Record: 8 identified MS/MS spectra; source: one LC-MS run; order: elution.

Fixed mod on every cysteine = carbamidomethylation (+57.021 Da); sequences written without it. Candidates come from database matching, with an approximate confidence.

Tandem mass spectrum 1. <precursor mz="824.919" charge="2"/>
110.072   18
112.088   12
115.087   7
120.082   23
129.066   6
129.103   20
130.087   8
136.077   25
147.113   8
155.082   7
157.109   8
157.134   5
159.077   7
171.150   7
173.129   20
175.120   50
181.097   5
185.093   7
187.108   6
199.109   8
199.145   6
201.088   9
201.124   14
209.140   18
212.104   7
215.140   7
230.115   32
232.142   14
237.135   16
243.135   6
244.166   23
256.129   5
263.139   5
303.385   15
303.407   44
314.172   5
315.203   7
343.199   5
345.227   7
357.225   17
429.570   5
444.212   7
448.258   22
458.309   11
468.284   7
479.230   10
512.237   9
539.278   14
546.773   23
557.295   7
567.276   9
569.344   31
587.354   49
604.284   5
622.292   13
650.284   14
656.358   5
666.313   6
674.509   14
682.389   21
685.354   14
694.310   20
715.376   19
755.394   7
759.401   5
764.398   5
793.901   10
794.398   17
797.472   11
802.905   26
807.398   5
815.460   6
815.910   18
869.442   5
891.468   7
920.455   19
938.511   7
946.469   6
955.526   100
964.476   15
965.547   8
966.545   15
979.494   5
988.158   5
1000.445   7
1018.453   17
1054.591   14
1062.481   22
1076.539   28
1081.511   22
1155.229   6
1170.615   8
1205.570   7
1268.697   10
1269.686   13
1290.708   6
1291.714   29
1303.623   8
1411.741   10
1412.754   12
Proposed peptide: TGAIVDVPVGDELLGR with a calcium ion in place of two protons (+37.947 Da); the site is not settled [high]
Labelled peaks: 175.120 -> y1 +R; 232.142 -> y2 +G; 345.227 -> y3 +L; 458.309 -> y4 +L; 587.354 -> y5 +E; 759.401 -> y7 +GD; 955.526 -> y9 +PV; 1054.591 -> y10 +V; 604.284 -> y11^2+ +D[Cation:Ca]; 159.077 -> b2 +TG; 230.115 -> b3 +A; 343.199 -> b4 +I; 694.310 -> b7 +VD[Cation:Ca]V; 1062.481 -> b11; 157.109 -> y1-H2O; 569.344 -> y5-H2O; 685.354 -> y6-NH3; 212.104 -> b3-H2O; 315.203 -> a4; 666.313 -> a7; 815.910 -> prec-H2O^2+; 112.088 -> R-NH3 immonium

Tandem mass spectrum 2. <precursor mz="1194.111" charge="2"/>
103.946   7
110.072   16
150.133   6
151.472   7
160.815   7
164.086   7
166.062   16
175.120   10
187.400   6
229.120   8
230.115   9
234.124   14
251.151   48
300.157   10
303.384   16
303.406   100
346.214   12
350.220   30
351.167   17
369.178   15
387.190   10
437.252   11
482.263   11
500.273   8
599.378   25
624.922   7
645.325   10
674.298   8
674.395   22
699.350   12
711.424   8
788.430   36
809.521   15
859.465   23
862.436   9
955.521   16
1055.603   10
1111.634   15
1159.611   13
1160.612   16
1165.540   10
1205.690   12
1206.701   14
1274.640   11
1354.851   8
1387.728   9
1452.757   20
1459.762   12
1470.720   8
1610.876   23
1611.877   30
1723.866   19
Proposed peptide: IHVSFDIDALDSNVAPSTGTAVR selected as M+2 [high]
Labelled peaks: 175.120 -> y1 +R; 788.430 -> y8; 859.465 -> y9 +A; 1159.611 -> y12 +SNV; 1274.640 -> y13 +D; 1387.728 -> y14 +L; 251.151 -> b2 +IH; 350.220 -> b3 +V; 437.252 -> b4 +S; 699.350 -> b6 +FD; 230.115 -> internal-GTA; 300.157 -> internal-IDA; 387.190 -> internal-ALDS; 110.072 -> H immonium; 1160.612 -> y12 iso1

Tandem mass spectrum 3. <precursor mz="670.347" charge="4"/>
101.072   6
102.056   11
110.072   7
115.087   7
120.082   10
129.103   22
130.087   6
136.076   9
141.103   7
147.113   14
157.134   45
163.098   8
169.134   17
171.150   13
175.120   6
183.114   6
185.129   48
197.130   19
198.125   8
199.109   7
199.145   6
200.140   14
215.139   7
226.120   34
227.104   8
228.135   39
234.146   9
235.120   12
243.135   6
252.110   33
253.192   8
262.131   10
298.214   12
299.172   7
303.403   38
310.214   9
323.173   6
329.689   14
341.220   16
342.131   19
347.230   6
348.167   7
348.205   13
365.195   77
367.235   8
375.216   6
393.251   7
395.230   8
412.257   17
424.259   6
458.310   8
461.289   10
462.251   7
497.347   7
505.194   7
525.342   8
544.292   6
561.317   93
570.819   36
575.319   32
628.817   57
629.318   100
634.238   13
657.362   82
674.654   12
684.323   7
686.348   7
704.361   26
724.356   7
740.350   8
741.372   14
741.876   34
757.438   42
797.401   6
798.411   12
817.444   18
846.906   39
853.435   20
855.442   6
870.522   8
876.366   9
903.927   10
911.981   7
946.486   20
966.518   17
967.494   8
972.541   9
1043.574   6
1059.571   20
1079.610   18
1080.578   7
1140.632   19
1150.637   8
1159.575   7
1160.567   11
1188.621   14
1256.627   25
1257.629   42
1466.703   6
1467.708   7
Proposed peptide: NHLPVPVINPEDYELEIEGGAKDK selected as M+2 [very high]
Labelled peaks: 147.113 -> y1 +K; 575.319 -> y6; 704.361 -> y7 +E; 817.444 -> y8 +I; 946.486 -> y9 +E; 1059.571 -> y10 +L; 1188.621 -> y11 +E; 1466.703 -> y13 +DY; 846.906 -> y15^2+ +PE; 903.927 -> y16^2+ +N; 252.110 -> b2 +NH; 365.195 -> b3 +L; 462.251 -> b4 +P; 561.317 -> b5 +V; 329.689 -> b6^2+ +P; 757.438 -> b7 +V; 870.522 -> b8 +I; 129.103 -> y1-H2O; 130.087 -> y1-NH3; 686.348 -> y7-H2O; 348.167 -> b3-NH3; 544.292 -> b5-NH3; 1256.627 -> b23-H2O^2+; 310.214 -> internal-LPV; 342.131 -> internal-PED; 348.205 -> internal-HLP; 393.251 -> internal-PVPV; 424.259 -> internal-PVIN; 505.194 -> internal-PEDY; 634.238 -> internal-PEDYE; 102.056 -> E immonium; 110.072 -> H immonium; 136.076 -> Y immonium; 1467.708 -> y13 iso1

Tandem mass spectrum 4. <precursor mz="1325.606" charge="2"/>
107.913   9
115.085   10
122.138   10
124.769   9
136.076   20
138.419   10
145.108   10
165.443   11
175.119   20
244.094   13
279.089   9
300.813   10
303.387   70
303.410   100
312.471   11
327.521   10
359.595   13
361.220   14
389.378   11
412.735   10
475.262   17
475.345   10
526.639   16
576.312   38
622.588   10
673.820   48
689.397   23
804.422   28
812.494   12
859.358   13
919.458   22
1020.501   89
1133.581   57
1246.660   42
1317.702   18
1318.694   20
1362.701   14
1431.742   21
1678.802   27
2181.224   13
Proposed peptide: FSYNECGLSCNALLTDDITNSVR selected as M+1 [high]
Labelled peaks: 175.119 -> y1 +R; 361.220 -> y3 +SV; 475.262 -> y4 +N; 576.312 -> y5 +T; 689.397 -> y6 +I; 804.422 -> y7 +D; 919.458 -> y8 +D; 1020.501 -> y9 +T; 1133.581 -> y10 +L; 1246.660 -> y11 +L; 1317.702 -> y12 +A; 1431.742 -> y13 +N; 1678.802 -> y15 +SC; 244.094 -> internal-NE; 136.076 -> Y immonium

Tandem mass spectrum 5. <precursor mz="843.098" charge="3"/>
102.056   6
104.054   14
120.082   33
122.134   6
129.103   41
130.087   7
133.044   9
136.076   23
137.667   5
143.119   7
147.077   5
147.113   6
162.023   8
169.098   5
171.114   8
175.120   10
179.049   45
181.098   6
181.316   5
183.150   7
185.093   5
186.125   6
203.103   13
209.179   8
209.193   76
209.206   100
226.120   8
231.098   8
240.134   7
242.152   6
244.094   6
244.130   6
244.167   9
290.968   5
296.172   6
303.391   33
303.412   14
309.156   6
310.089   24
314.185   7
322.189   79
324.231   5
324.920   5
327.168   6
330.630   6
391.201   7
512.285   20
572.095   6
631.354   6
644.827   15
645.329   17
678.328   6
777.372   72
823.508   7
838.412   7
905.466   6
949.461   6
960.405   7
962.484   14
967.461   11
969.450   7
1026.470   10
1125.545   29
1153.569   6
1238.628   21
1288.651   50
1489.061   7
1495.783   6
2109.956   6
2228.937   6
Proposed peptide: KDFYQGVMGVIPTQGKPWGDFR selected as M+1 [very high]
Labelled peaks: 175.120 -> y1 +R; 322.189 -> y2 +F; 777.372 -> y6; 905.466 -> y7 +K; 962.484 -> y8 +G; 1288.651 -> y11 +PTQ; 644.827 -> y11^2+; 244.130 -> b2 +KD; 391.201 -> b3 +F; 838.412 -> b7; 969.450 -> b8 +M; 1026.470 -> b9 +G; 1125.545 -> b10 +V; 1238.628 -> b11 +I; 226.120 -> b2-H2O; 309.156 -> internal-PTQ-H2O; 314.185 -> internal-QGK; 327.168 -> internal-PTQ; 512.285 -> internal-PTQGK; 104.054 -> M immonium; 120.082 -> F immonium; 136.076 -> Y immonium; 645.329 -> y11^2+ iso1

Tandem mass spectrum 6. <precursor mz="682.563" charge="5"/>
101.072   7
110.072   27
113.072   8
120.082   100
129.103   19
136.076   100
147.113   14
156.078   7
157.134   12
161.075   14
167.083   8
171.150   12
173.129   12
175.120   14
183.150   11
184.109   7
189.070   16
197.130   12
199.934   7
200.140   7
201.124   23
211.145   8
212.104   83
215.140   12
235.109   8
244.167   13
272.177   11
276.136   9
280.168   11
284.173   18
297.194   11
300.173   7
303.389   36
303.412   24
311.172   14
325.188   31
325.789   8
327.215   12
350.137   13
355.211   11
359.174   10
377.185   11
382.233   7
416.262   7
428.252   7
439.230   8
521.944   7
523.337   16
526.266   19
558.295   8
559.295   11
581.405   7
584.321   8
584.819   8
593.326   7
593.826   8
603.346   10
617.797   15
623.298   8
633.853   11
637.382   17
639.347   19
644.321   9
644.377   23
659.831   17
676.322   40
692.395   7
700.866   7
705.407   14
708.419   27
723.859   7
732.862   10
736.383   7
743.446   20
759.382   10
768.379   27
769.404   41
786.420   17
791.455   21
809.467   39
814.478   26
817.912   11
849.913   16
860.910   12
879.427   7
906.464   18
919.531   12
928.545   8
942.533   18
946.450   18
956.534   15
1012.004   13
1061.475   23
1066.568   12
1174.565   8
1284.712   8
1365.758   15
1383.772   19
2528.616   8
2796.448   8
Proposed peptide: GRIPVNATFQTVVPNIYAIGDCIHGPM[Oxidation]LAHK selected as M+3 [very high]
Labelled peaks: 147.113 -> y1 +K; 284.173 -> y2 +H; 355.211 -> y3 +A; 769.404 -> y7; 906.464 -> y8 +H; 676.322 -> y12^2+; 732.862 -> y13^2+ +I; 768.379 -> y14^2+ +A; 849.913 -> y15^2+ +Y; 1012.004 -> y18^2+ +PNI; 327.215 -> b3 +GRI; 523.337 -> b5 +PV; 637.382 -> b6 +N; 708.419 -> b7 +A; 809.467 -> b8 +T; 956.534 -> b9 +F; 593.326 -> b11^2+ +QT; 1284.712 -> b12 +V; 1383.772 -> b13 +V; 692.395 -> b13^2+; 129.103 -> y1-H2O; 705.407 -> y7-CH4SO; 644.321 -> y12-CH4SO^2+; 700.866 -> y13-CH4SO^2+; 723.859 -> y13-H2O^2+; 736.383 -> y14-CH4SO^2+; 759.382 -> y14-H2O^2+; 817.912 -> y15-CH4SO^2+; 791.455 -> b8-H2O; 584.321 -> b11-H2O^2+; 633.853 -> b12-H2O^2+; 928.545 -> a9; 173.129 -> internal-TV-CO; 183.150 -> internal-IP-CO; 184.109 -> internal-PN-CO; 197.130 -> internal-PV; 201.124 -> internal-TV; 211.145 -> internal-IP; 212.104 -> internal-PN; 235.109 -> internal-YA; 276.136 -> internal-FQ; 311.172 -> internal-PVN; 325.188 -> internal-PNI; 359.174 -> internal-TFQ-H2O; 377.185 -> internal-TFQ; 428.252 -> internal-QTVV; 101.072 -> Q immonium; 110.072 -> H immonium; 120.082 -> F immonium; 136.076 -> Y immonium; 584.819 -> b11-H2O^2+ iso1; 593.826 -> b11^2+ iso1

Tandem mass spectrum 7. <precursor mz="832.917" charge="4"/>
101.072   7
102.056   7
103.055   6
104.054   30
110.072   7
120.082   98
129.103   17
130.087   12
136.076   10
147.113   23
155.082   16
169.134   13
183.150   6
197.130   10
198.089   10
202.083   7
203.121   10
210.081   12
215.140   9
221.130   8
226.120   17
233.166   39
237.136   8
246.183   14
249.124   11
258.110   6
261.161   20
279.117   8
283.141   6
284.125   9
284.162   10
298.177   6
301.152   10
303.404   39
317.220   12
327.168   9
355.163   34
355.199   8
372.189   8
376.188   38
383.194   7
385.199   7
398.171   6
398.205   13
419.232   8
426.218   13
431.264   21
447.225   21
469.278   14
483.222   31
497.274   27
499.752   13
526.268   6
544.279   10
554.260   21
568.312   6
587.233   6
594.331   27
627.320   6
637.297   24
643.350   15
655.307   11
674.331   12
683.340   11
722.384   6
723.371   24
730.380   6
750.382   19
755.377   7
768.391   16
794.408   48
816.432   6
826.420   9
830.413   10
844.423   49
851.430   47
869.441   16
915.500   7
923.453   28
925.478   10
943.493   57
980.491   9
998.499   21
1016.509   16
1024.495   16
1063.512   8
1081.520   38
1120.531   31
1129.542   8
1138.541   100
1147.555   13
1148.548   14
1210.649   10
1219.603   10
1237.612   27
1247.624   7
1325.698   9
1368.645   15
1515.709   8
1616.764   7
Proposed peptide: FIDAPVSGGVPGAEQATLTFMVGGTEAEYNAVK selected as M+2 [high]
Labelled peaks: 147.113 -> y1 +K; 246.183 -> y2 +V; 317.220 -> y3 +A; 431.264 -> y4 +N; 594.331 -> y5 +Y; 723.371 -> y6 +E; 794.408 -> y7 +A; 923.453 -> y8 +E; 1024.495 -> y9 +T; 1081.520 -> y10 +G; 1138.541 -> y11 +G; 1237.612 -> y12 +V; 1368.645 -> y13 +M; 1515.709 -> y14 +F; 1616.764 -> y15 +T; 261.161 -> b2 +FI; 376.188 -> b3 +D; 447.225 -> b4 +A; 544.279 -> b5 +P; 643.350 -> b6 +V; 730.380 -> b7 +S; 844.423 -> b9 +GG; 943.493 -> b10 +V; 129.103 -> y1-H2O; 130.087 -> y1-NH3; 1063.512 -> y10-H2O; 1120.531 -> y11-H2O; 1219.603 -> y12-H2O; 526.268 -> b5-H2O; 826.420 -> b9-H2O; 925.478 -> b10-H2O; 233.166 -> a2; 419.232 -> a4; 816.432 -> a9; 915.500 -> a10; 155.082 -> internal-PG; 169.134 -> internal-PV-CO; 197.130 -> internal-PV; 202.083 -> internal-SGG; 215.140 -> internal-TL; 221.130 -> internal-TF-CO; 226.120 -> internal-PGA; 249.124 -> internal-TF; 258.110 -> internal-EQ; 279.117 -> internal-FM; 283.141 -> internal-QAT-H2O; 284.125 -> internal-DAP; 284.162 -> internal-PVS; 301.152 -> internal-QAT; 355.163 -> internal-PGAE; 355.199 -> internal-APVS; 383.194 -> internal-DAPV; 398.205 -> internal-PVSGG; 483.222 -> internal-PGAEQ; 497.274 -> internal-PVSGGV; 554.260 -> internal-PGAEQA; 101.072 -> Q immonium; 102.056 -> E immonium; 104.054 -> M immonium; 120.082 -> F immonium; 136.076 -> Y immonium

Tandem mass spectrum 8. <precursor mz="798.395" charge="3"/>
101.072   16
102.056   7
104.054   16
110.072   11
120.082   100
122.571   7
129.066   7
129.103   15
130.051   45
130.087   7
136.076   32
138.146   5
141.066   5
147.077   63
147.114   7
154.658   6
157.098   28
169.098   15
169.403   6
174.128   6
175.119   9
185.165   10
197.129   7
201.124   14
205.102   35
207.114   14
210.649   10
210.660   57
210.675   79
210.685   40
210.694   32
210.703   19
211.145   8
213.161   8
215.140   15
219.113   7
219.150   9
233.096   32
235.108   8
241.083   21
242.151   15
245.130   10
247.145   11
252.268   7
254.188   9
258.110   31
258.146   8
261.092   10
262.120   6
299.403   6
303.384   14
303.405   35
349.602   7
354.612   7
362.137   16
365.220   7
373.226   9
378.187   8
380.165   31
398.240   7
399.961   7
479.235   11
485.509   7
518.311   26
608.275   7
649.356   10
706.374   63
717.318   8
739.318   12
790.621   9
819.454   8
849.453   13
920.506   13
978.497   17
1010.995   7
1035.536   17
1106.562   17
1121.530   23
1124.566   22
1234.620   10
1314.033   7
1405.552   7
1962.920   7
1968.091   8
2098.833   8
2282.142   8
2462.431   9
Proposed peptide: TMFVMEPAITFPFKFTDIEQ selected as M+1 [high]
Labelled peaks: 147.077 -> y1 +Q; 1124.566 -> y9; 233.096 -> b2 +TM; 380.165 -> b3 +F; 479.235 -> b4 +V; 739.318 -> b6 +ME; 129.066 -> y1-H2O; 130.051 -> y1-NH3; 258.110 -> y2-H2O; 1106.562 -> y9-H2O; 205.102 -> a2; 373.226 -> internal-PFK; 378.187 -> internal-MFV; 101.072 -> Q immonium; 102.056 -> E immonium; 104.054 -> M immonium; 120.082 -> F immonium

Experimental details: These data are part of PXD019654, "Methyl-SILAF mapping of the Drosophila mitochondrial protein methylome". Sample species: Drosophila melanogaster. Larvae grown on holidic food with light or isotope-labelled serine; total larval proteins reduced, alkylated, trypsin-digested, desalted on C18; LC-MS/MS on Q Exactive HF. Enzyme used for proteolysis: trypsin. The fragments were produced by HCD.